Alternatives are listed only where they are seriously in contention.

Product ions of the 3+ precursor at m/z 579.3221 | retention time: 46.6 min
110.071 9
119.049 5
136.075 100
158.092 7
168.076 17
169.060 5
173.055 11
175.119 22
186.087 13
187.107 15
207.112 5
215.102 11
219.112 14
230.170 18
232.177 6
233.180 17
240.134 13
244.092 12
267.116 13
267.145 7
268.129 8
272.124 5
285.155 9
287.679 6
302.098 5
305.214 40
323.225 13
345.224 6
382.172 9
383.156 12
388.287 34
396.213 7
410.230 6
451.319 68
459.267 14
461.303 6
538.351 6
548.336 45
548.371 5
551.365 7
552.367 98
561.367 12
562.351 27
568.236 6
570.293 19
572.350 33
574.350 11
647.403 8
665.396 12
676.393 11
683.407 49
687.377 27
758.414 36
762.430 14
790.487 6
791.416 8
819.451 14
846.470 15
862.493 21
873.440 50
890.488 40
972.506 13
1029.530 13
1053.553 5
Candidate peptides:
* K(tmtpro)DVDGAYMTK(tmtpro), probability 0.98
Chemical formula: C64[13C]14H128N14[15N]4O23S
Source protein: Keratin, type II cytoskeletal 1 (KRT1, P04264)
Taxon: Homo sapiens
Observed mass: 1734.944 Da
Explained peaks:
451.319  y1
552.367  y2
683.407  y3
846.470  y4
548.336  b2
647.403  b3
762.430  b4
819.451  b5
410.230  b5^2+
890.488  b6
1053.553  b7
665.396  y3-18
862.493  a6
173.055  internal DG
187.107  internal DV-28
215.102  internal DV
244.092  internal DGA
272.124  internal VDG
136.075  Imm-Y
305.214  tag ion

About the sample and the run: The sample was obtained from Homo sapiens. Enzymatic digestion was performed using trypsin. Acquisition details: instrument Orbitrap Exploris 480, fragmentation HCD.